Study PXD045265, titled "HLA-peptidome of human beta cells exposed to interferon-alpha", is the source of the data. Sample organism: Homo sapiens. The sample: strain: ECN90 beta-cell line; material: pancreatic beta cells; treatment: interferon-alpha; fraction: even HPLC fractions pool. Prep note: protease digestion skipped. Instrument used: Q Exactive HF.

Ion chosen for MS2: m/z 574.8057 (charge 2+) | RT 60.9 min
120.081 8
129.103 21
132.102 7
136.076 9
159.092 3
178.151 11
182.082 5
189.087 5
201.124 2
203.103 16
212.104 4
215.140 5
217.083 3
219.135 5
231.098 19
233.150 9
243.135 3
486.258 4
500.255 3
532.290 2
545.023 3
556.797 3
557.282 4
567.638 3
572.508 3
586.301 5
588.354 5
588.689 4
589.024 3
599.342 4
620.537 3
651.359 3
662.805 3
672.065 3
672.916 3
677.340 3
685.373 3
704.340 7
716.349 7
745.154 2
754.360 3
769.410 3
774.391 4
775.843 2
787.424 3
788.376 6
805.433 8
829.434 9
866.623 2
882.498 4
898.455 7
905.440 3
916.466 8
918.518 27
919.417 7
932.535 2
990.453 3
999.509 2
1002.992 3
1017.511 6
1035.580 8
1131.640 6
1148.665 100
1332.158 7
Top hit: TELDKEISTL, very high, 99%
Modifications: none
Calculated monoisotopic mass: 1147.5972 Da
Intensity explained: 30%
Bonds covered: 6 of 9
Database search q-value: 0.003
Taxon: Homo sapiens
Residues whose order the peaks leave open: T1-E2, D4-E6
Peak assignments: [(918.518, "y8+"), (231.098, "b2+"), (203.103, "a2+"), (233.150, "y2+"), (829.434, "b7+"), (916.466, "b8+"), (805.433, "y7+"), (716.349, "b6+"), (132.102, "y1+"), (898.455, "b8-H2O+"), (1017.511, "b9+"), (215.140, "y2-H2O+"), (486.258, "int(ELDK)"), (500.255, "b9-H2O++"), (787.424, "y7-H2O+"), (999.509, "b9-H2O+")]